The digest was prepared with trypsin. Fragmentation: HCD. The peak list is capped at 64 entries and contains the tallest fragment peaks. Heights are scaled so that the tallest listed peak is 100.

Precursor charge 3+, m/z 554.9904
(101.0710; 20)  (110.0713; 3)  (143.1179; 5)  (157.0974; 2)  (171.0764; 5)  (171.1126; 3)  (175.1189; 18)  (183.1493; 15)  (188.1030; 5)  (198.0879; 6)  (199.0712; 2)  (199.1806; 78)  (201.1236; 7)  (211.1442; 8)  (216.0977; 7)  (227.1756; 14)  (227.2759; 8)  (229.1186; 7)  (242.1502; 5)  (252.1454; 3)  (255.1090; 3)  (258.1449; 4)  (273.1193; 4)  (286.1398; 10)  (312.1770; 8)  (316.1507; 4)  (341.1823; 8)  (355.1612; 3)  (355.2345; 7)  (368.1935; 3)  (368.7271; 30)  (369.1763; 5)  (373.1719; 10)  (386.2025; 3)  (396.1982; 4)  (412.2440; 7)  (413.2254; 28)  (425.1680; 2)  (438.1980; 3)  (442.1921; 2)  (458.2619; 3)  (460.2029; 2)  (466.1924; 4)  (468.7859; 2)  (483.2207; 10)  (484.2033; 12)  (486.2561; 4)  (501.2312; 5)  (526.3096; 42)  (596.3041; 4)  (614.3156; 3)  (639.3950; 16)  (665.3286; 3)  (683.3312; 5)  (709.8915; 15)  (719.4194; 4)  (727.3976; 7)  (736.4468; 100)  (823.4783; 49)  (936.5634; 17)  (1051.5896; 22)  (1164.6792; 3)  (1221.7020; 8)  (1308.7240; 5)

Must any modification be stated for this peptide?
Nope.

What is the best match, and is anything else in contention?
{"LIQSGLDLSPIITHR": "99%"}

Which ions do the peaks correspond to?
175.1189 → y1
312.1770 → y2
413.2254 → y3
526.3096 → y4
639.3950 → y5
736.4468 → y6
368.7271 → y6^2
823.4783 → y7
412.2440 → y7^2
936.5634 → y8
468.7859 → y8^2
1051.5896 → y9
1164.6792 → y10
1221.7020 → y11
1308.7240 → y12
227.1756 → b2
355.2345 → b3
727.3976 → b7
396.1982 → y3-NH3
719.4194 → y6-NH3
709.8915 → y13-H2O^2
199.1806 → a2
143.1179 → internal GL-CO
171.1126 → internal GL
183.1493 → internal PI-CO
188.1030 → internal QS-CO
198.0879 → internal QS-H2O
201.1236 → internal LS
211.1442 → internal PI
216.0977 → internal QS
229.1186 → internal LD
242.1502 → internal IQ
255.1090 → internal QSG-H2O
258.1449 → internal SGL
273.1193 → internal QSG
286.1398 → internal GLD
316.1507 → internal DLS
373.1719 → internal SGLD
386.2025 → internal IQSG
101.0710 → Q immonium
110.0713 → H immonium

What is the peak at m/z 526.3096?
m/z 526.3096 = y4; the last 4 residues (ITHR), charge 1+.